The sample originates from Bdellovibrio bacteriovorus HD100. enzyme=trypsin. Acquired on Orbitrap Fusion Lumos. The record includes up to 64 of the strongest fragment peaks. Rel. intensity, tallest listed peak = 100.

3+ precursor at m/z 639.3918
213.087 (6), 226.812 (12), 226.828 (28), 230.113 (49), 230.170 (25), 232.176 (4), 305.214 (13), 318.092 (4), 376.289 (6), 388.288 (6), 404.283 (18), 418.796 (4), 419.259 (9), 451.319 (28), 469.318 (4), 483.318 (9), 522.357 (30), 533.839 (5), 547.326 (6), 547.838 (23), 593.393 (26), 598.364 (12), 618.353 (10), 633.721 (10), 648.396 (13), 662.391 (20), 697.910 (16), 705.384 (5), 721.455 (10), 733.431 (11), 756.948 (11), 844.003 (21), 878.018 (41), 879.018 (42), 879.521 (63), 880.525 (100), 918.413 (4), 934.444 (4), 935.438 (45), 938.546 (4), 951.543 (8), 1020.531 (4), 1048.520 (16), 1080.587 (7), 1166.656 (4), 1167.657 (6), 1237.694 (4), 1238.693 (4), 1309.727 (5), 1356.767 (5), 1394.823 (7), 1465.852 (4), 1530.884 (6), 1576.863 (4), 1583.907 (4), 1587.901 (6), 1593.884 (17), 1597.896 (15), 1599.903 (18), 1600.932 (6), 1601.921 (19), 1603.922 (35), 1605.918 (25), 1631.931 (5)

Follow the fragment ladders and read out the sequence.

With m/z 639.3918 and charge 3+, the precursor has a neutral mass of 1915.154 Da.

Start at 19.018 (water plus a proton) and follow the y series from the C-terminus:
y1 451.319: +432.301 = K(+304.21)
y2 522.357: +71.038 = A
y3 593.393: +71.036 = A
y4 721.455: +128.062 = Q
y6 951.543: +230.088 = possibly E + T (order not shown)
y7 1080.587: +129.044 = E
From the end of the y ladder to the whole peptide (MH+): 835.57 = possibly K(+304.21) + V, after taking off the terminal +304.21 (order not shown)

b series | from N-terminus | start H+ (1.007):
b1 404.283: +403.276 = V with the terminal +304.21
b? 1394.823: +990.540 = an unassigned stretch
b? 1465.852: +71.029 = A
MH+ - H2O - last b ion: 432.30 = K(+304.21)

The complement of y 1080.587 lies 432.30 from b 404.283: K(+304.21)

Partial sequence: [TMTpro]-VK[TMTpro]E(230.088 Da)QAAK[TMTpro].

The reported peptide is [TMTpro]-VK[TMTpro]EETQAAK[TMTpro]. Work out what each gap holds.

230.088 Da is ET, whose residues add up to 230.090.
Calculated mass 1915.156 Da; observed 1915.154 Da.

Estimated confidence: firm
Ion assignments:
- tag ion, 305.21
- a_1, 376.29
- b_1, 404.28
- b_2++, 418.80
- y_1, 451.32
- b_3++, 483.32
- y_2, 522.36
- b_4++, 547.84
- y_3, 593.39
- b_5++, 598.36
- parent-NH3+++, 633.72
- b_6++, 662.39
- b_7++, 697.91
- y_4, 721.46
- b_8++, 733.43
- y_8++, 756.95
- y_6, 951.54
- y_7, 1080.59
- b_7, 1394.82
- b_8, 1465.85